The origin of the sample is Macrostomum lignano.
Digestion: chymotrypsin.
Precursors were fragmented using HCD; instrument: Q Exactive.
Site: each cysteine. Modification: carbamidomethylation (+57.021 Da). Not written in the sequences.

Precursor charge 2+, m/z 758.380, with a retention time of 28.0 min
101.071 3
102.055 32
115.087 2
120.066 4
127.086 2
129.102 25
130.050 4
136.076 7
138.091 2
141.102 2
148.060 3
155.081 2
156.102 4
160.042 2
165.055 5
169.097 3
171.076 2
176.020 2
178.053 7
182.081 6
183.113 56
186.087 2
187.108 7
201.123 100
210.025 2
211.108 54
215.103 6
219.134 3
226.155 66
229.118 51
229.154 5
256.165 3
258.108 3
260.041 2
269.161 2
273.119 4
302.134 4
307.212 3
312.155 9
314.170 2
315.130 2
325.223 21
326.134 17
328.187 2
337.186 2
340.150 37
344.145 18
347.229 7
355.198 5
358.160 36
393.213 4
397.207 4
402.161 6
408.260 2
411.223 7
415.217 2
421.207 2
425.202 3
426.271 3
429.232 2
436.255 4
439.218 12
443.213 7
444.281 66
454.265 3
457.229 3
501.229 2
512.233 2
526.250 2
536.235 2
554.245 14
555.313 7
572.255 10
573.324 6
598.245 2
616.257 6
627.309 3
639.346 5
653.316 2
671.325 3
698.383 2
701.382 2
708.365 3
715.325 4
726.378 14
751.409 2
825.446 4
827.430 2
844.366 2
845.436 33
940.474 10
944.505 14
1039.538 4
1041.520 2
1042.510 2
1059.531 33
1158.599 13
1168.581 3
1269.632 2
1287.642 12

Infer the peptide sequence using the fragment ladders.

The precursor is at m/z 758.380, its charge is 2+, and its neutral mass is 1514.745 Da.

y fragments, read from the C-terminus, starting with one water and one proton (19.018):
y1 120.066: +101.048 = T
y2 219.134: +99.068 = V
y3 347.229: +128.095 = K
y4 444.281: +97.052 = P
y5 573.324: +129.043 = E
y6 701.382: +128.058 = Q
y8 845.436: +144.054 = a gap that could be G + S
y9 944.505: +99.069 = V
y10 1059.531: +115.026 = D
y11 1158.599: +99.068 = V
y12 1287.642: +129.043 = E
Last y ion to whole peptide (MH+): 228.11 = a gap that could be D + L/I, or E + V, or M + P

b-ion series, N-terminus onward, starting at 1.007 (a proton):
b2 229.118: +228.111 = a gap that could be D + L/I, or E + V, or M + P
b3 358.160: +129.042 = E
b4 457.229: +99.069 = V
b5 572.255: +115.026 = D
b6 671.325: +99.070 = V

These singly charged ions give only part of the sequence: <gap 228.111>EVDV<gap 144.054>QEPKVT.

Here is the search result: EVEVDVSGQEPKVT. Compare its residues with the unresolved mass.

EV weighs 228.111, for the gap of 228.111.
SG weighs 144.053, for the gap of 144.054.
Calculated mass 1514.746 Da; observed 1514.745 Da.

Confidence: 99%
Fragment ions: {"imm. Q": 101.071, "a1": 102.055, "y1": 120.066, "internal VS-H2O": 169.097, "internal GQ": 186.087, "internal VS": 187.108, "a2": 201.123, "b2-H2O": 211.108, "internal VD": 215.103, "y2": 219.134, "internal PK": 226.155, "b2": 229.118, "internal QE": 258.108, "internal SGQ": 273.119, "internal DVS": 302.134, "internal VDV": 314.170, "internal GQE": 315.130, "internal PKV": 325.223, "internal EVD-H2O": 326.134, "internal VEV": 328.187, "internal EPK-H2O": 337.186, "b3-H2O": 340.150, "internal EVD": 344.145, "y3": 347.229, "internal EPK": 355.198, "b3": 358.160, "internal SGQE": 402.161, "y4-H2O": 426.271, "a4": 429.232, "b4-H2O": 439.218, "internal VEVD": 443.213, "y4": 444.281, "internal EPKV": 454.265, "b4": 457.229, "b5-H2O": 554.245, "y5-H2O": 555.313, "b5": 572.255, "y5": 573.324, "b6-H2O": 653.316, "b6": 671.325, "y6": 701.382, "y8-H2O": 827.430, "y8": 845.436, "y9": 944.505, "y10-H2O": 1041.520, "y10-NH3": 1042.510, "y10": 1059.531, "y11": 1158.599, "y12-H2O": 1269.632, "y12": 1287.642}